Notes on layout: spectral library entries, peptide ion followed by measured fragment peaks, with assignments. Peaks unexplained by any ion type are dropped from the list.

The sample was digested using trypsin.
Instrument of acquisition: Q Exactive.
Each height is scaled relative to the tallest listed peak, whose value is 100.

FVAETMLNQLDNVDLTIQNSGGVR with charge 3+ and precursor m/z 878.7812
101.070 10 immonium Q
120.081 67 immonium F
175.120 29 y1
186.124 6 int NV-CO
187.145 14 int LT-CO
201.087 12 int AE
201.124 9 int LD-CO
214.119 7 int NV
215.139 6 int LT
219.150 61 a2
229.118 9 int LD
230.077 11 int DN
242.150 6 int QL
243.109 18 int NQ
247.144 44 b2
284.125 8 int AET-H2O
302.135 10 int AET
318.181 12 b3
356.193 13 int LNQ
388.233 9 y4
447.224 6 b4
475.265 13 y5
572.278 10 y6-NH3
589.307 47 y6
679.310 10 b6
699.347 8 y7-H2O
700.340 21 y7-NH3
717.367 100 y7
830.452 63 y8
931.497 77 y9
1044.584 25 y10
1159.611 87 y11
Posterior probability: 99%

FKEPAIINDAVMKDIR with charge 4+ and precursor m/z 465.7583
120.081 55 immonium F
158.093 6 y1-NH3
169.097 7 int PA
175.120 25 y1
228.135 6 int IN
230.077 17 int ND
276.171 8 b2
288.204 100 y2
301.115 19 int NDA
343.161 6 int IND
403.230 9 y3
405.213 10 b3
545.310 10 a5
573.305 17 b5
662.366 39 y5
761.436 21 y6
832.474 13 y7
1061.543 14 y9
Posterior probability: 99%

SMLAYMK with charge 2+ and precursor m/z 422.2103
101.108 2 immonium K
104.054 23 immonium M
129.103 51 y1-H2O
130.087 27 y1-NH3
136.076 100 immonium Y
147.113 51 y1
157.134 10 int LA-CO
185.129 21 int LA
191.085 91 a2
207.114 16 int AY-CO
217.138 9 int ML-CO
219.081 21 b2
235.109 20 int AY
245.133 4 int ML
260.143 7 y2-H2O
267.117 15 int YM-CO
278.154 60 y2
295.112 4 int YM
316.171 7 int MLA
332.162 12 b3
348.193 36 int LAY
441.218 30 y3
512.255 35 y4
625.340 30 y5
Posterior probability: 99%